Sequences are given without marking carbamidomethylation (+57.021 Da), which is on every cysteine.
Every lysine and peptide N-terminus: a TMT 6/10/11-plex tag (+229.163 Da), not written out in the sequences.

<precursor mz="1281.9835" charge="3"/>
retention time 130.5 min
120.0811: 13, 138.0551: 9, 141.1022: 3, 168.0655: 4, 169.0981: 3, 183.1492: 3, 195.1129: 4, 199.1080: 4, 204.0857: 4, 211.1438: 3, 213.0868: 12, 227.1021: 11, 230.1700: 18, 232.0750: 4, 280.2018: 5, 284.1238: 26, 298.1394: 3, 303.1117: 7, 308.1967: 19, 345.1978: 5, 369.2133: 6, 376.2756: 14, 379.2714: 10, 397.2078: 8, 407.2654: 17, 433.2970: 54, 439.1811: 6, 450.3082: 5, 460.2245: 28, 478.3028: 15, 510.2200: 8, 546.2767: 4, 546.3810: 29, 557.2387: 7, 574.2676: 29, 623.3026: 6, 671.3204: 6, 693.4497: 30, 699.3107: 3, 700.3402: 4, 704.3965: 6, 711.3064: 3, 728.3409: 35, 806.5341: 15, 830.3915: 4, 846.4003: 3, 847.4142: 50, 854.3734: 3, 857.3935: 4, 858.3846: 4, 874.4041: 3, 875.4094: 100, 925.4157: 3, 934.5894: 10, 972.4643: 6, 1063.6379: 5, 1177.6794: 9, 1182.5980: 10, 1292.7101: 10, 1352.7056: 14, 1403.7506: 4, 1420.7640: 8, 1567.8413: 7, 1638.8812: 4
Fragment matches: y1 (376.28); y2 (433.30); y3 (546.38); y4 (693.45); y5 (806.53); y6 (934.59); y7 (1063.64); y8 (1177.68); y9 (1292.71); y10 (1420.76); y11 (1567.84); y12 (1638.88); b1 (345.20); b2 (460.22); b3 (574.27); b4 (671.32); b5 (728.34); b6 (875.41); b7 (972.46); b9 (1182.60); b11 (1352.71); b3-NH3 (557.24); b6-H2O (857.39); b6-NH3 (858.38); a3 (546.28); a6 (847.41); internal AP-CO (141.10); internal AP (169.10); internal PL-CO (183.15); internal PP (195.11); internal PE-CO (199.11); internal PL (211.14); internal PD (213.09); internal PE (227.10); internal CA (232.08); internal PDA (284.12); internal APE (298.14); internal CAA (303.11); internal PPL (308.20); internal VAPE (397.21); internal PPLV (407.27); internal PEPD (439.18); internal PPLVA (478.30); internal PEPDA (510.22); internal PEPDAL (623.30); F immonium (120.08); cleaved tag (230.17)
Assignment: DDNPGFPPLVAPEPDALCAAFQDNEQLFLGK (prob. 0.99)
Modified residues: only the fixed ones | Elemental formula: C168[13C]8H265N39[15N]2O53S | Share of listed intensity explained: 90% | Bond coverage: 21 of 30 | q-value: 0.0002 | From protein: Albumin (ALB, P49822) | Position in protein: 131-161 | Protein's organism: Canis lupus | Measured neutral mass: 3842.929 Da | Order not fixed by the main ion series: P8-L9, V10-A11, P12-A19

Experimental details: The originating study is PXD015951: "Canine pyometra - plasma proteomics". The sample originates from Canis lupus familiaris. Lithium-heparin plasma; BCA, reduction (DTT), alkylation (IAA), acetone precipitation, trypsin digestion; TMT sixplex labelling with pooled internal standard at 126; nanoLC C18 50 cm, 120 min gradient; Q Exactive Plus DDA Top8 positive mode, HCD. Sample details: material: blood plasma. The digest was prepared with trypsin. Measured on Q Exactive Plus.